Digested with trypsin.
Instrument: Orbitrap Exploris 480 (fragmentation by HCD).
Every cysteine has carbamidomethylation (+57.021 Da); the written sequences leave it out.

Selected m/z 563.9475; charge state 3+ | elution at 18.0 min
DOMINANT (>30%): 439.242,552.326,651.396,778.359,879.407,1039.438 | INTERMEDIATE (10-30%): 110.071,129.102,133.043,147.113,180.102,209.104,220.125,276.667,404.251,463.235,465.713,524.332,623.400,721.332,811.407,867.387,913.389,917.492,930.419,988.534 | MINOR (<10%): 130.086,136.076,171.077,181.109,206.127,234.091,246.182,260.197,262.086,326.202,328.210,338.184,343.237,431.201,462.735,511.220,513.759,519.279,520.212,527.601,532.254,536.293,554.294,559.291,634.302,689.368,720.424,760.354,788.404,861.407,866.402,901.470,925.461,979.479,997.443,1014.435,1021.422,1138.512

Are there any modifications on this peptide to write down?
None.

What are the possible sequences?
RGPQLVCTGSDDGTVK (confidence 99%)

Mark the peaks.
b_5	552.326
b_4	439.242
b_6	651.396
y_10	1039.438
y_8	778.359
y_9	879.407
Imm-C(cam)	133.043
y_1-H2O	129.102
y_1	147.113
a_5	524.332
b_5++	276.667
a_6	623.400
y_7	721.332
y_4	404.251
b_4++	220.125
y_5	519.279
y_1-NH3	130.086
b_6++	326.202
y_6	634.302
y_10-H2O	1021.422
y_10-H2O++	511.220
y_2	246.182
y_8-H2O	760.354
internal CT	262.086
y_9-H2O++	431.201
y_11	1138.512
internal CT-CO	234.091

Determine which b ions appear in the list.
b4, b5 and b6.

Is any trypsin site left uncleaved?
1: after R1.

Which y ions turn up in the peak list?
y1, y2, y4, y5, y6, y7, y8, y9, y10 and y11.

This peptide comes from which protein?
U5 small nuclear ribonucleoprotein 40 kDa protein (Snrnp40, Q6PE01), residues 163 to 178.